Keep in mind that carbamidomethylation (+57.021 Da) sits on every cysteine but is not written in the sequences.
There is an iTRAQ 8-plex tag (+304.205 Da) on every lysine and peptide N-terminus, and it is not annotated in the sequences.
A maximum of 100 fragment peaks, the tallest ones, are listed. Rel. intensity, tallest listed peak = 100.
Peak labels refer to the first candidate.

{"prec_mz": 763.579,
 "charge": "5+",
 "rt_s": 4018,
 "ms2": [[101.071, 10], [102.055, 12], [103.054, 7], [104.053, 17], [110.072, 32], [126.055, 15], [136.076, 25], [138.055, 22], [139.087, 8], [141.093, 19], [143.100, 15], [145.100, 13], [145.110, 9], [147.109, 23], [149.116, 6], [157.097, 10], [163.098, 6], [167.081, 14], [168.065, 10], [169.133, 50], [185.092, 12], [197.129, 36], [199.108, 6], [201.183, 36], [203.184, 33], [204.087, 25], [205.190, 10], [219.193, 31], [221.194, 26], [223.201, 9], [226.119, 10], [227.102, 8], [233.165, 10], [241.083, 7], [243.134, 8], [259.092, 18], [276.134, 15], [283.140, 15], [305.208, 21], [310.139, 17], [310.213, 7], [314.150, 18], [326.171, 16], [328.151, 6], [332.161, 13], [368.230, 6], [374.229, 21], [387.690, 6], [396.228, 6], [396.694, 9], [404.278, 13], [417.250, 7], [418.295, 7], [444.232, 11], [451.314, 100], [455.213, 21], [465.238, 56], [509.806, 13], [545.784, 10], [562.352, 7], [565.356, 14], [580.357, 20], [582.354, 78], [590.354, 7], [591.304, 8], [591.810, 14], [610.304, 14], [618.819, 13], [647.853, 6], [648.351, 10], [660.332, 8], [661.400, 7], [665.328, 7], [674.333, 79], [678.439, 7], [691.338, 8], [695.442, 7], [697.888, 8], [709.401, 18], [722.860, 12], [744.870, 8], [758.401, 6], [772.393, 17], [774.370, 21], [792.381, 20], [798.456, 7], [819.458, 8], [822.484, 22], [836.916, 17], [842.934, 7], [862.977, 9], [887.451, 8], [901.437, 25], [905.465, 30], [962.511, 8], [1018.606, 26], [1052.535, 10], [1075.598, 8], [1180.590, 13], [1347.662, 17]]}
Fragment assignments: 451.314 is y1 | 582.354 is y2 | 465.238 is b1 | 110.072 is Imm-H | 905.465 is b5 | 136.076 is Imm-Y | 305.208 is cleaved tag | 774.370 is b4-H2O | 792.381 is b4 | 314.150 is PSF-H2O internal | 104.053 is Imm-M | 310.139 is PET-H2O internal | 1347.662 is b9-NH3 | 332.161 is PSF internal | 1180.590 is b7 | 102.055 is Imm-E | 101.071 is Imm-Q | 1052.535 is b6 | 691.338 is b3 | 887.451 is b5-H2O | 695.442 is y3 | 328.151 is PET internal
Best hit: CPETLFQPSFIGM(ox)ESAGIHETTYNSIMK picked at isotope +1
Estimated confidence: low
Not ruled out: CPETLFQP(ox)SFIGMESAGIHETTYNSIMK picked at isotope +1, very low; CPETLFQPSFIGMESAGIH(ox)ETTYNSIMK picked at isotope +1, very low; CPETLFQPSFIGM(ox)ESAGIHETTYN(deam)SIMK, very low
Measured neutral mass: 3812.859 Da (M+1 peak)

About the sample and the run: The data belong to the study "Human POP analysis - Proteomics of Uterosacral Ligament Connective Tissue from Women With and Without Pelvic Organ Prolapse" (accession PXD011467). The sample under study is from Homo sapiens. Proteins were cut into peptides with trypsin. Acquired on Q Exactive.